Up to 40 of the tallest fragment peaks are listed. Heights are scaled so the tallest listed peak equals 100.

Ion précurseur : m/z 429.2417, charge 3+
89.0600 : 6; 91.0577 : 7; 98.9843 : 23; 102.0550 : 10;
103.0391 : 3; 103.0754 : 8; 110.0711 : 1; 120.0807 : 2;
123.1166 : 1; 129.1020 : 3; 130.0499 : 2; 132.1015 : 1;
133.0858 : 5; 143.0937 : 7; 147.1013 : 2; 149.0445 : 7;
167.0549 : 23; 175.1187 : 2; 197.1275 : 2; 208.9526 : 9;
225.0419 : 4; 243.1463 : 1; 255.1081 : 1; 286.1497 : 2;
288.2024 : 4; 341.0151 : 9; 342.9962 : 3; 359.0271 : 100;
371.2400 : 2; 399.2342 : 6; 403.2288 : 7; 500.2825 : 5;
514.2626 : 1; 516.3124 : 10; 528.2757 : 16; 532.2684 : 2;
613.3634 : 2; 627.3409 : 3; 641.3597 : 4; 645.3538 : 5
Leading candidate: RELELELDRL, 99%
Modifications: none
Theoretical neutral mass: 1284.7038 Da
Error: -0.4 ppm
Bonds covered: 8 of 9
Peak assignments:
89.0600 : 6 (?); 91.0577 : 7 (?); 98.9843 : 23 (?); 102.0550 : 10 (imm. E);
103.0391 : 3 (?); 103.0754 : 8 (?); 110.0711 : 1 (?); 120.0807 : 2 (?);
123.1166 : 1 (?); 129.1020 : 3 (?); 130.0499 : 2 (?); 132.1015 : 1 (y(1));
133.0858 : 5 (?); 143.0937 : 7 (?); 147.1013 : 2 (?); 149.0445 : 7 (?);
167.0549 : 23 (?); 175.1187 : 2 (?); 197.1275 : 2 (?); 208.9526 : 9 (?);
225.0419 : 4 (?); 243.1463 : 1 (?); 255.1081 : 1 (?); 286.1497 : 2 (b(2));
288.2024 : 4 (y(2)); 341.0151 : 9 (?); 342.9962 : 3 (?); 359.0271 : 100 (?);
371.2400 : 2 (a(3)); 399.2342 : 6 (b(3)); 403.2288 : 7 (y(3)); 500.2825 : 5 (a(4));
514.2626 : 1 (?); 516.3124 : 10 (y(4)); 528.2757 : 16 (b(4)); 532.2684 : 2 (?);
613.3634 : 2 (a(5)); 627.3409 : 3 (y(5)-H2O); 641.3597 : 4 (b(5)); 645.3538 : 5 (y(5))

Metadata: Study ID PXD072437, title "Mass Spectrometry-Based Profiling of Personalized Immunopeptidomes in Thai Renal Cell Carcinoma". Organism: Homo sapiens. Conditions of this sample: material: kidney tumour tissue; clinical group: renal cell carcinoma; extract: HLA class I immunopeptides (W6/32 immunoprecipitation); fraction: 6. Take into account that no protease digestion was applied to these peptides. Which instrument? Q Exactive HF.